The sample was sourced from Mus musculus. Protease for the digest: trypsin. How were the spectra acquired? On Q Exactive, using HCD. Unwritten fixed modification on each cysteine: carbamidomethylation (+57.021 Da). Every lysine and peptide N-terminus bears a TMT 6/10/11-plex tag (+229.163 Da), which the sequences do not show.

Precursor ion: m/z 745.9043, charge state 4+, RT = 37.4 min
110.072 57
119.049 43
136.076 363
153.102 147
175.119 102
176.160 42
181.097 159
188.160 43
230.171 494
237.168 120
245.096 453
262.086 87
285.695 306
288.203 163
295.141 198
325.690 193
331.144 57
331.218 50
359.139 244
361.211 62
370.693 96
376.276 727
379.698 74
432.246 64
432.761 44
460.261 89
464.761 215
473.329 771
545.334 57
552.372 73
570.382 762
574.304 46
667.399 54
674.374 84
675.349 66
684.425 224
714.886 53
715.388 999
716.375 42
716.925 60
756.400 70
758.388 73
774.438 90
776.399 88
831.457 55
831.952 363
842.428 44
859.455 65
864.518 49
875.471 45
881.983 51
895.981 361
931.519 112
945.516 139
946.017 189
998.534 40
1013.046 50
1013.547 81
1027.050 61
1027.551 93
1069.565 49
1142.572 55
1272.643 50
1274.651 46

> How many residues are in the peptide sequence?
A total of 21 residues.

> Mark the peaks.
- y1, 376.28
- y2, 473.33
- y2++, 237.17
- y3, 570.38
- y3++, 285.70
- y4, 684.43
- y5, 831.46
- y6++, 464.76
- b1, 331.22
- b2, 460.26
- b4, 574.30
- b5, 675.35
- b6, 776.40
- b7, 875.47
- b10++, 716.93
- b11++, 774.44
- b12++, 831.95
- b13++, 895.98
- b14++, 945.52
- b15++, 1027.05
- y3-H2O, 552.37
- y4-NH3, 667.40
- y6-CH4SO, 864.52
- y6-CH4SO++, 432.76
- b6-H2O, 758.39
- int. PM(+15.99), 245.10
- int. M(+15.99)N, 262.09
- int. PM(+15.99)N, 359.14
- int. KDDQ, 716.38
- imm. Y, 136.08
- whole tag, 230.17
- b14++ isotope, 946.02
- b15++ isotope, 1027.55

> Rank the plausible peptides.
* TEGGTTVTVKDDQVYPM(+15.99)NPPK [almost certain]